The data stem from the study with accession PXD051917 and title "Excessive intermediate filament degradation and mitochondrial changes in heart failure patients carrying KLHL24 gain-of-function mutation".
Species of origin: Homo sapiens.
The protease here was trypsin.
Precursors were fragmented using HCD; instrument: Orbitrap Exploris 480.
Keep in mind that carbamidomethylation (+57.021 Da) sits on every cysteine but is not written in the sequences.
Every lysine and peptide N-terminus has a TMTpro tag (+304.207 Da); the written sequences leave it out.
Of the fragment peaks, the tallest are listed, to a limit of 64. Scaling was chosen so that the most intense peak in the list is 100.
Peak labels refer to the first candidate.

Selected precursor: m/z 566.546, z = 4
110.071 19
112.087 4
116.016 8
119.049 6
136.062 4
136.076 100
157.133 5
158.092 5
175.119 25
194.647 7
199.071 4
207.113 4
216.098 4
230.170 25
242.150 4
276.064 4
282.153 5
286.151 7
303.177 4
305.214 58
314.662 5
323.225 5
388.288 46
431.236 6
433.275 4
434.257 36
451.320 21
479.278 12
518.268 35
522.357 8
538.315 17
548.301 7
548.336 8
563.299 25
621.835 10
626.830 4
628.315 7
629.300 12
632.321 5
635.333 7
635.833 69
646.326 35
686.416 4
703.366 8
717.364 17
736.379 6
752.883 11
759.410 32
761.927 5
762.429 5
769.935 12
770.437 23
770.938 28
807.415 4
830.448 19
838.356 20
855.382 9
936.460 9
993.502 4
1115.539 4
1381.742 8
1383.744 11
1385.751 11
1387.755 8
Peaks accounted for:
ion	m/z
y1 +R	175.119
y2 +Q	303.177
y3 +Q	431.236
y4 +S	518.268
y5 +Q	646.326
y6 +L	759.410
y7 +A	830.448
y8 +Y	993.502
b1 +E	434.257
b2 +E	563.299
b4 +CD	838.356
b5++ +K	635.833
b6++ +Y	717.364
b7++ +A	752.883
y1-NH3	158.092
y2-NH3	286.151
y5-H2O	628.315
y5-NH3	629.300
y5-H2O++	314.662
b5-H2O++	626.830
int(QS)	216.098
int(LQ)	242.150
int(CD)	276.064
int(DK)	548.336
R-NH3 immonium	112.087
Y immonium	136.076
intact tag	305.214
First choice: EECDKYALQSQQR
Confidence in the match: 99%
Molecular formula: C83[13C]14H157N23[15N]4O32S
Calculated monoisotopic mass: 2262.1560 Da
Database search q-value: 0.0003
From protein: 3-ketoacyl-CoA thiolase, mitochondrial (ACAA2, P42765)
Protein's organism: Homo sapiens
Neutral mass: 2262.155 Da
Stretches of unproven order: C3-D4